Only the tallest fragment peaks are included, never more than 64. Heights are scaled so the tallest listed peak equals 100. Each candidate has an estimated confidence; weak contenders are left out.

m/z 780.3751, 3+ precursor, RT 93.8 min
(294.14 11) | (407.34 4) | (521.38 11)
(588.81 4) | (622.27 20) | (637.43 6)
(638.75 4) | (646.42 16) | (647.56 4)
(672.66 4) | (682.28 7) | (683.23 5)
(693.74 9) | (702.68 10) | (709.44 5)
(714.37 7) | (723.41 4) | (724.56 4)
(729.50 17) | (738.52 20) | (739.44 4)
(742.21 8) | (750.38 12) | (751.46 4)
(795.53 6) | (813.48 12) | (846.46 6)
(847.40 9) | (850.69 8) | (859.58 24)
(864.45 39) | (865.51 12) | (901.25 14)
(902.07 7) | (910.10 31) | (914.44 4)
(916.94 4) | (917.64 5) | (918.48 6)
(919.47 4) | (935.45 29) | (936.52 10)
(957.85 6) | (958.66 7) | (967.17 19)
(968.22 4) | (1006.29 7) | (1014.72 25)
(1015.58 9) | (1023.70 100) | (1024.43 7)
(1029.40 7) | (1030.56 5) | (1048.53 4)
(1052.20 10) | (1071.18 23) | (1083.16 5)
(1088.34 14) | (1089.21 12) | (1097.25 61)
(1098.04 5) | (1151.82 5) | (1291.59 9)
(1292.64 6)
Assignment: RSFYGAMTDFDLANQTNIFK (prob. 0.99)
Modified residues: none; Elemental formula: C105H155N27O32S; Precursor error: -0.7 ppm; Matched intensity: 68%; Backbone bonds with an ion: 14 of 19; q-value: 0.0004; Protein: Protein translocase subunit SecA (secA, Q601A7); Location: 28-47; Species: Mesomycoplasma hyopneumoniae; Neutral mass: 2338.103 Da
Identified fragments:
294.14: y(2)
521.38: y(4)
622.27: y(5)
750.38: y(6)
864.45: y(7)
935.45: y(8)
682.28: b(6)
813.48: b(7)
914.44: b(8)
1029.40: b(9)
588.81: b(10)²⁺
1291.59: b(11)
646.42: b(11)²⁺
702.68: b(12)²⁺
738.52: b(13)²⁺
859.58: b(15)²⁺
910.10: b(16)²⁺
967.17: b(17)²⁺
1023.70: b(18)²⁺
1097.25: b(19)²⁺
846.46: y(7)-H2O
847.40: y(7)-NH3
918.48: y(8)-NH3
693.74: b(12)-H2O²⁺
729.50: b(13)-H2O²⁺
957.85: b(17)-H2O²⁺
751.46: y(6) 13C
865.51: y(7) 13C
919.47: y(8)-NH3 13C
936.52: y(8) 13C

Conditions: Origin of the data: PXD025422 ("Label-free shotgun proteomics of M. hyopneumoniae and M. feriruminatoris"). The study covers Mesomycoplasma hyopneumoniae 232 and Mycoplasma feriruminatoris. Recorded for this sample: strain: 232; material: cells; medium: Hayflick medium without glucose with 0.5% sodium pyruvate; time: 48 h growth. Proteolysis: trypsin. Instrument: LTQ Orbitrap Velos (fragmentation by CID). MS2 resolution: low (0.5 m/z tolerance).